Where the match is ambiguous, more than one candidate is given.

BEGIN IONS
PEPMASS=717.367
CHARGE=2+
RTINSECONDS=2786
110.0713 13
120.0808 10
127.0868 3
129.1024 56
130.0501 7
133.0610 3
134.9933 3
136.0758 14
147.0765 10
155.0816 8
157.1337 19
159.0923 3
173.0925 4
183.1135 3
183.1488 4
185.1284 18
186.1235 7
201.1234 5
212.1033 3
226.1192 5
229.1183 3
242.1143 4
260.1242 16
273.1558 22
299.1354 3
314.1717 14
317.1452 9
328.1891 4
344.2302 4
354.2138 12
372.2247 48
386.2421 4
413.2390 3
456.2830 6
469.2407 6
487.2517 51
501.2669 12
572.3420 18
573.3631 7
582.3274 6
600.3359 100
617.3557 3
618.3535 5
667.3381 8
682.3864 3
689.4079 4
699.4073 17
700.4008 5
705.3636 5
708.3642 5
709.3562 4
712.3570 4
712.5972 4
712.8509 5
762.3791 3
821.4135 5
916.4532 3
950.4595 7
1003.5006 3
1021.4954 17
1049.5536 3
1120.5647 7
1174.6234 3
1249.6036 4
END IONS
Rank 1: ALEVAEKAGTFGPGS
ID confidence: firm, 99%
Next best: none in contention
Mods: none | Chemical formula: C63H100N16O22 | Theoretical neutral mass: 1432.7198 Da | Intensity explained: 21% | Bonds covered: 7 of 14 | Residues whose order the peaks leave open: A1-L2, K7-F11, P13-S15
Ion assignments: 157.1337 [a2] | 185.1284 [b2] | 1021.4954 [y11] | 260.1242 [y3] | 314.1717 [b3] | 120.0808 [imm. F] | 317.1452 [y4] | 1120.5647 [y12] | 950.4595 [y10] | 821.4135 [y9] | 708.3642 [precursor-H2O^2] | 242.1143 [y3-H2O] | 1249.6036 [y13] | 212.1033 [int. GPG] | 299.1354 [y4-H2O] | 413.2390 [b4]

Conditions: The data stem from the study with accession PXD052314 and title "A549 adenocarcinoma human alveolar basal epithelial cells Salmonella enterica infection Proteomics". The study's record names Escherichia coli and Homo sapiens. The study asks whether proteasome-derived peptides act as antimicrobial defense peptides and how proteasome composition changes during bacterial infection. A549 lung epithelial cells were infected with Salmonella enterica for 1 or 4 hours in triplicate and analysed by whole-cell shotgun proteomics, peptidomics of proteasome-derived peptides (MAPP) and proteasome pull-down proteomics. Recorded for this sample: strain: A549; material: cells. No protease was used to prepare these peptides. Acquired on Orbitrap Exploris 480 with HCD.